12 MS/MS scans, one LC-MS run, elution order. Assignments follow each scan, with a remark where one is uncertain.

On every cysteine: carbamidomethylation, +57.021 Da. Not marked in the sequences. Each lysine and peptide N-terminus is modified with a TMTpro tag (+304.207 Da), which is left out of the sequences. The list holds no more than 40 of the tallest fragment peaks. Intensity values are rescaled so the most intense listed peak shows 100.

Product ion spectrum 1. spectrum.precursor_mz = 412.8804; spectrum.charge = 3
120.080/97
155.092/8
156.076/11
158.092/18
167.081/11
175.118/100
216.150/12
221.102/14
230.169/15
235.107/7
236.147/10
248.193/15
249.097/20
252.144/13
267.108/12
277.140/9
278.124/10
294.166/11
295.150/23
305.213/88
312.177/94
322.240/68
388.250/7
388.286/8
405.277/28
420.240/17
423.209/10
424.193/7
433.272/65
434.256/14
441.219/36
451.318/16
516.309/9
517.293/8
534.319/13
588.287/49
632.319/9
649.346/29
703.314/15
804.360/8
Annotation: y1 = 175.118; y2 = 312.177; y3 = 441.219; y4 = 588.287; y5 = 703.314; y6 = 804.360; b1 = 433.272; b2 = 534.319; b3 = 649.346; y1-NH3 = 158.092; y2-H2O = 294.166; y2-NH3 = 295.150; y3-H2O = 423.209; y3-NH3 = 424.193; b2-H2O = 516.309; b2-NH3 = 517.293; b3-NH3 = 632.319; a1 = 405.277; int EH-H2O = 249.097; int EH = 267.108; imm F = 120.080; intact tag = 305.213
Assignment: QTDFEHR
Confidence in the match: 0.99
Chemical formula: C47[13C]7H82N14[15N]2O17; Calculated mass: 1235.6219 Da

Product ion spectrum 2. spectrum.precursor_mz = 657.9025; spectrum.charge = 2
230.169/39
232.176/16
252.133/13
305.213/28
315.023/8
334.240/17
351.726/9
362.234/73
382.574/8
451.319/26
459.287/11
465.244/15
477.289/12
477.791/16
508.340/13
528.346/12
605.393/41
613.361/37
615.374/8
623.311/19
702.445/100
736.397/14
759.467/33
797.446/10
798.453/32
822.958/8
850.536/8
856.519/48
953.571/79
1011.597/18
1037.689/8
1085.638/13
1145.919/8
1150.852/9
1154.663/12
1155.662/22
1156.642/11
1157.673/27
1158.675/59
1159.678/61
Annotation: y1 = 451.319; y2 = 508.340; y3 = 605.393; y4 = 702.445; y4++ = 351.726; y5 = 759.467; y6 = 856.519; y7 = 953.571; y7++ = 477.289; b1 = 362.234; b2 = 459.287; b4 = 613.361; a1 = 334.240; a3 = 528.346; int PPG = 252.133; intact tag = 305.213
Assignment: GPPGPPGK
Confidence in the match: 0.99
Chemical formula: C48[13C]14H101N11[15N]4O15; Calculated mass: 1313.7953 Da

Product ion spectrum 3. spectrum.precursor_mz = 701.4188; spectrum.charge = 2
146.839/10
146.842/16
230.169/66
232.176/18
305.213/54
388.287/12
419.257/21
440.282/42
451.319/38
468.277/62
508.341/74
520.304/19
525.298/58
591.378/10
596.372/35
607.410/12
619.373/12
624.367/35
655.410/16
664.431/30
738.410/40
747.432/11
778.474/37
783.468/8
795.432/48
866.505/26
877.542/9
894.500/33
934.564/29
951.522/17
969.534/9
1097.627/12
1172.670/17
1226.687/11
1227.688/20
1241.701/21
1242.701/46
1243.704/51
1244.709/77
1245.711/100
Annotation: y1 = 451.319; y2 = 508.341; y3 = 607.410; y4 = 664.431; y5 = 778.474; y6 = 877.542; y7 = 934.564; b1 = 468.277; b2 = 525.298; b3 = 624.367; b4 = 738.410; b5 = 795.432; b6 = 894.500; b7 = 951.522; a1 = 440.282; a3 = 596.372; a6 = 866.505; intact tag = 305.213
Assignment: YGVNGVGK
Confidence in the match: 0.99
Chemical formula: C51[13C]14H106N12[15N]4O17; Calculated mass: 1400.8273 Da

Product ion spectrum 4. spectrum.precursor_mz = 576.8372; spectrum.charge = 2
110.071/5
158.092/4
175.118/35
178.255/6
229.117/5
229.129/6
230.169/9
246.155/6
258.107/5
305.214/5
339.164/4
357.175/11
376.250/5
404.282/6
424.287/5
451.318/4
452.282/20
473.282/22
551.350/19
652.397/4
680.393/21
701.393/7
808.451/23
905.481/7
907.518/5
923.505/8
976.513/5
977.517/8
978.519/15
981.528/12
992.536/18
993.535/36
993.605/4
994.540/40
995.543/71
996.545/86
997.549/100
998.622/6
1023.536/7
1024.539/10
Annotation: y1 = 175.118; y2 = 246.155; y4 = 473.282; y6 = 701.393; b1 = 452.282; b2 = 551.350; b3 = 680.393; b4 = 808.451; b5 = 907.518; y1-NH3 = 158.092; y2-NH3 = 229.129; a1 = 424.287; a3 = 652.397; int VEQ-H2O = 339.164; int VEQ = 357.175; intact tag = 305.214
Assignment: FVEQVAR
Confidence in the match: 0.99
Chemical formula: C46[13C]7H86N12[15N]2O14; Calculated mass: 1151.6623 Da

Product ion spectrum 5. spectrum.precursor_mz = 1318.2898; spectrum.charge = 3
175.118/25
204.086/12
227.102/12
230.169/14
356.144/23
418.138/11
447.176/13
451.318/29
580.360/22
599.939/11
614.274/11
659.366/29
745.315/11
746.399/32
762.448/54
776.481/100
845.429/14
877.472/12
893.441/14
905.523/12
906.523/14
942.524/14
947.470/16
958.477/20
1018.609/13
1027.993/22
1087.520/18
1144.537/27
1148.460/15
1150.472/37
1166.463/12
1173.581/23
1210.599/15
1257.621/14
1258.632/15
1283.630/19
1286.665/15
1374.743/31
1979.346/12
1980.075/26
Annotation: y1 = 451.318; y2 = 580.360; y4 = 776.481; y5 = 905.523; y6 = 1018.609; b4 = 659.366; b5 = 746.399; b7 = 958.477; b8 = 1087.520; b9 = 1144.537; b10 = 1257.621; int PEE = 356.144; int CEQ = 418.138; y5 isotope = 906.523; b10 isotope = 1258.632
Assignment: GPAESPDEGITTTEGEGECEQTPEELEPVEK
Confidence in the match: 0.90
Chemical formula: C153[13C]14H264N36[15N]4O67S; Calculated mass: 3951.8552 Da

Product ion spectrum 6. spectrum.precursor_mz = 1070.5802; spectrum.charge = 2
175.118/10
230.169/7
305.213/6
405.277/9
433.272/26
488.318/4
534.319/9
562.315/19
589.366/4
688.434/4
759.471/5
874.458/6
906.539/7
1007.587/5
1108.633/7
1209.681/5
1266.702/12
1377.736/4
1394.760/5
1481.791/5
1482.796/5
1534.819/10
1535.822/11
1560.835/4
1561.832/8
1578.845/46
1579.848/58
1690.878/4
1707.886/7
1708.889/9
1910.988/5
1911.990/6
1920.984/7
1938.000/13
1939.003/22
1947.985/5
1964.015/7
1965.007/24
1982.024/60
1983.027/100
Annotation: y1 = 175.118; y4 = 488.318; y5 = 589.366; y6 = 688.434; y7 = 759.471; y8 = 906.539; y9 = 1007.587; y10 = 1108.633; y11 = 1209.681; y12 = 1266.702; y13 = 1394.760; y14 = 1481.791; y15 = 1578.845; y16 = 1707.886; b1 = 433.272; b2 = 562.315; b5 = 874.458; y13-NH3 = 1377.736; y15-H2O = 1560.835; y15-NH3 = 1561.832; a1 = 405.277; a2 = 534.319; intact tag = 305.213; y14 isotope = 1482.796; y15 isotope = 1579.848; y16 isotope = 1708.889
Assignment: QEPSQGTTTFAVTSILR
Confidence in the match: 0.99
Chemical formula: C87[13C]7H155N23[15N]2O31; Calculated mass: 2139.1496 Da

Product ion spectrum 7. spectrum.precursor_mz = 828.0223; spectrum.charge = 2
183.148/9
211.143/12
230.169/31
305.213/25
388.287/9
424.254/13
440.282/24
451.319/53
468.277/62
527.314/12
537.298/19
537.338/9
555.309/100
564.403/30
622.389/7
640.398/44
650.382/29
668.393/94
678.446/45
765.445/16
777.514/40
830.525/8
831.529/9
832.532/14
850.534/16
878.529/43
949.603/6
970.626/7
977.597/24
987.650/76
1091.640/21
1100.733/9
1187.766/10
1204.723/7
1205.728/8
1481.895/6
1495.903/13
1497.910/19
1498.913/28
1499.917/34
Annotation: y1 = 451.319; y2 = 564.403; y3 = 678.446; y4 = 777.514; y6 = 987.650; y7 = 1100.733; y8 = 1187.766; b1 = 468.277; b2 = 555.309; b3 = 668.393; b4 = 765.445; b5 = 878.529; b6 = 977.597; b7 = 1091.640; b8 = 1204.723; y6-NH3 = 970.626; b2-H2O = 537.298; b3-H2O = 650.382; a1 = 440.282; a2 = 527.314; a3 = 640.398; a5 = 850.534; a6 = 949.603; int LP-CO = 183.148; int LP = 211.143; int PIVN = 424.254; int PIVNL = 537.338; intact tag = 305.213; b8 isotope = 1205.728
Assignment: YSLPIVNLK
Confidence in the match: 0.99
Chemical formula: C66[13C]14H133N13[15N]4O19; Calculated mass: 1654.0315 Da

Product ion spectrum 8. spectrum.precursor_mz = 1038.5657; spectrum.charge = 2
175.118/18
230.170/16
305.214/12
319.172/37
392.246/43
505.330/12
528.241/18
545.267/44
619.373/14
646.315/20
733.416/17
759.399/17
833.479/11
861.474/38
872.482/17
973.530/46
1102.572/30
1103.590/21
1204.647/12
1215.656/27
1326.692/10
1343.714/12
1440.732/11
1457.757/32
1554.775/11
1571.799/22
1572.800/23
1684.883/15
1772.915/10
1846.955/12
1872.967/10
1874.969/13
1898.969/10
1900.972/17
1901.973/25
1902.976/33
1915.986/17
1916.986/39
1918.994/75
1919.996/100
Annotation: y1 = 175.118; y3 = 319.172; y5 = 545.267; y6 = 646.315; y7 = 759.399; y8 = 872.482; y9 = 973.530; y10 = 1102.572; y11 = 1215.656; y12 = 1343.714; y13 = 1457.757; y14 = 1571.799; y15 = 1684.883; b1 = 392.246; b2 = 505.330; b3 = 619.373; b4 = 733.416; b5 = 861.474; b7 = 1103.590; b8 = 1204.647; y5-NH3 = 528.241; y12-NH3 = 1326.692; y13-NH3 = 1440.732; y14-NH3 = 1554.775; a5 = 833.479; intact tag = 305.214; y14 isotope = 1572.800
Assignment: SLNNQIETLLTPEGSR
Confidence in the match: 0.99
Chemical formula: C82[13C]7H151N23[15N]2O31; Calculated mass: 2075.1183 Da

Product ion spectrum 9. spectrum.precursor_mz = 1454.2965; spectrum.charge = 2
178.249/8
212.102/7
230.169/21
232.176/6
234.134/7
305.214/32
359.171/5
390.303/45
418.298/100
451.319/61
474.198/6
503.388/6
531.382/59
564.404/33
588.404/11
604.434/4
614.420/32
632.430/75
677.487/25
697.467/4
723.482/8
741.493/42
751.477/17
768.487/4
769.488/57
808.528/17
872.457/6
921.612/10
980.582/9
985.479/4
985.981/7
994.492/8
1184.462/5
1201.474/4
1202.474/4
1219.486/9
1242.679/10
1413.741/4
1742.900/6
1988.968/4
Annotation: y1 = 451.319; y2 = 564.404; y3 = 677.487; b1 = 418.298; b2 = 531.382; b3 = 632.430; b4 = 769.488; b6 = 980.582; b3-H2O = 614.420; b4-H2O = 751.477; a1 = 390.303; a2 = 503.388; a3 = 604.434; a4 = 741.493; int PN = 212.102; int PNF = 359.171; intact tag = 305.214
Assignment: IITHPNFNGNTLDNDIM[+15.9949]LIK
Confidence in the match: 0.75
Alternative assignments: IITHP[+15.9949]NFNGNTLDNDIMLIK (0.15)
The fragments leave the site open.

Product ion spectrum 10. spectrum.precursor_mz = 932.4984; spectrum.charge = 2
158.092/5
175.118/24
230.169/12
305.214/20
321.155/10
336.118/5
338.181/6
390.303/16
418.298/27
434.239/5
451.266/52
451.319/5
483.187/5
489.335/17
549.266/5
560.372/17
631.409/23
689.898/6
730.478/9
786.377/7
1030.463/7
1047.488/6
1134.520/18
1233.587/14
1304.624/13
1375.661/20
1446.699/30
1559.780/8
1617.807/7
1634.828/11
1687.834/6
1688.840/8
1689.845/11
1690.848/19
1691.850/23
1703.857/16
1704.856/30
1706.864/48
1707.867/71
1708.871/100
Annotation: y1 = 175.118; y2 = 338.181; y3 = 451.266; y6 = 786.377; y8 = 1047.488; y9 = 1134.520; y10 = 1233.587; y11 = 1304.624; y12 = 1375.661; y13 = 1446.699; b1 = 418.298; b2 = 489.335; b3 = 560.372; b4 = 631.409; b5 = 730.478; y1-NH3 = 158.092; y2-NH3 = 321.155; y3-NH3 = 434.239; y4-NH3 = 549.266; y8-NH3 = 1030.463; a1 = 390.303; int GYD = 336.118; int FGYD = 483.187; intact tag = 305.214
Assignment: LAAAVSNFGYDLYR
Confidence in the match: 0.99
Chemical formula: C80[13C]7H131N19[15N]2O24; Calculated mass: 1862.9851 Da

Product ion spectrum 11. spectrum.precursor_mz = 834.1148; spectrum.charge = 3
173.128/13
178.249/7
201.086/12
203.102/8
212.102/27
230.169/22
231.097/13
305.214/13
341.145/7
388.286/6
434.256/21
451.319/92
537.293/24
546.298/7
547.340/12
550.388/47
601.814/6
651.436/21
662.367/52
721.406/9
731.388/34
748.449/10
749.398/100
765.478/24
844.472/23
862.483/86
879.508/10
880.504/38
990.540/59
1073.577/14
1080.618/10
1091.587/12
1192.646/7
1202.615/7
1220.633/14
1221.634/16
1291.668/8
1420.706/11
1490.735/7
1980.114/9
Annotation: y1 = 451.319; y2 = 550.388; y3 = 651.436; y4 = 765.478; y5 = 880.504; y7 = 1080.618; b1 = 434.256; b2 = 547.340; b3 = 662.367; b4 = 749.398; b5 = 862.483; b6 = 990.540; b7 = 1091.587; b8 = 1220.633; b9 = 1291.668; b10 = 1420.706; y4-NH3 = 748.449; y8-NH3 = 1192.646; b4-H2O = 731.388; b5-H2O = 844.472; b7-H2O = 1073.577; b8-H2O = 1202.615; a4 = 721.406; int EA = 201.086; int TE-CO = 203.102; int TE = 231.097; intact tag = 305.214; b8 isotope = 1221.634
Assignment: ELDSLQTEAESLDNTVK
Confidence in the match: 0.99
Chemical formula: C94[13C]14H180N22[15N]4O40; Calculated mass: 2499.3201 Da

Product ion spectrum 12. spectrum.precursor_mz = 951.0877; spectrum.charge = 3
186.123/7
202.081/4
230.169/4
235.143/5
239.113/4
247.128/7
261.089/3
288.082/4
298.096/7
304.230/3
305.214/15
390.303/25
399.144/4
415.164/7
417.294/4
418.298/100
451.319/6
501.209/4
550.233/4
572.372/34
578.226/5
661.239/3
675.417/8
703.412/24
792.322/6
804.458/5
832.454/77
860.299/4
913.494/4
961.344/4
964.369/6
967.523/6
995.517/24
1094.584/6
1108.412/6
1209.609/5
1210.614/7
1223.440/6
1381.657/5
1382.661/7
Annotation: y2 = 247.128; b1 = 418.298; b3 = 572.372; b4 = 703.412; b5 = 832.454; b6 = 995.517; b7 = 1094.584; b8 = 1209.609; b10 = 1381.657; a1 = 390.303; a4 = 675.417; a5 = 804.458; a6 = 967.523; int SN = 202.081; int HT = 239.113; int ME = 261.089; int DGD = 288.082; int CH = 298.096; int CHT = 399.144; int PGME = 415.164; int HTFD = 501.209; int PGMEY = 578.226; intact tag = 305.214; b8 isotope = 1210.614; b10 isotope = 1382.661
Assignment: LPGMEYVDGDFQCHTFDSSNVE
Confidence in the match: 0.90
Chemical formula: C117[13C]7H180N28[15N]2O43S2; Calculated mass: 2850.2438 Da

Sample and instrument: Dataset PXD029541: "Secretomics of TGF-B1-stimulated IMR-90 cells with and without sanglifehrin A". Sample organism: Homo sapiens. The study asks whether the natural product sanglifehrin A, which targets the collagen chaperone cyclophilin B, reduces collagen secretion by activated myofibroblasts. The secreted proteins of TGF-beta1-stimulated IMR-90 lung fibroblasts, with and without sanglifehrin A, were profiled by TMT-labelled quantitative proteomics. Each run holds a fraction of one multiplexed pool. Conditioned medium (secretome) of IMR-90 fibroblasts; trypsin digestion, TMT labelling, pooling and fractionation; LC-MS/MS on an Orbitrap Fusion Lumos. Recorded for this sample: strain: IMR-90; material: lung fibroblast culture supernatant (secretome); method: TMT multiplexed, Orbitrap Fusion Lumos; extract: tryptic peptides. Peptides were produced with trypsin as the protease.